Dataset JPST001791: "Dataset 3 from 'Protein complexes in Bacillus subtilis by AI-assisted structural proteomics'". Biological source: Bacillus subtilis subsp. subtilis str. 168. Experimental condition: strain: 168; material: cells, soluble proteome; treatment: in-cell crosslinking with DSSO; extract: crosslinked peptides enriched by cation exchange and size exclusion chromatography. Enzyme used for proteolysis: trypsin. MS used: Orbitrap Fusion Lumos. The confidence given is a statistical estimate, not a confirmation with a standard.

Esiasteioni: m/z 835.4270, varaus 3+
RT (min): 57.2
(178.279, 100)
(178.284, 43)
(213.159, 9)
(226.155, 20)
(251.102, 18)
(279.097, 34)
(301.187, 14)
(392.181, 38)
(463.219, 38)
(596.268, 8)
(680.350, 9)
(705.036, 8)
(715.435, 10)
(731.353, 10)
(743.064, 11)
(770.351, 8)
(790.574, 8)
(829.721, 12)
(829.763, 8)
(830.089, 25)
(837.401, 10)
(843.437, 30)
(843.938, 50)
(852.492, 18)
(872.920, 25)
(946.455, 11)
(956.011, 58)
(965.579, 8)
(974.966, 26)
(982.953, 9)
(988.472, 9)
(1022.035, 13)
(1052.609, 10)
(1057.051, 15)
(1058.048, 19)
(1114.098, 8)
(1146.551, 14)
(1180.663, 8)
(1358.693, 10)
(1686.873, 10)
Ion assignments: 301.187 is y_3 +GPK; 715.435 is y_7; 852.492 is y_8 +H; 965.579 is y_9 +L; 1052.609 is y_10 +S; 1180.663 is y_11 +Q; 843.437 is y_15++; 956.011 is y_17++ +PK; 1057.051 is y_19++ +AM; 705.036 is y_19+++; 279.097 is b_2 +DY; 392.181 is b_3 +I; 463.219 is b_4 +A; 770.351 is b_13++; 226.155 is y_2-H2O; 251.102 is a_2; 731.353 is internal-PKPNMY; 843.938 is y_15++ isotope
Top candidate: DYIAMPKPNMYQSLHTTVIGPK
Reliability: 99%
Formula: C113H178N28O32S2
Bond coverage: 11 of 21
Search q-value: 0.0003
Source protein: GTP pyrophosphokinase (relA, O54408)
Position in protein: 298-319
Organism: Bacillus subtilis
Order not fixed by the main ion series: D1-Y2, P6-K7, P8-Y11, T16-I19, G20-K22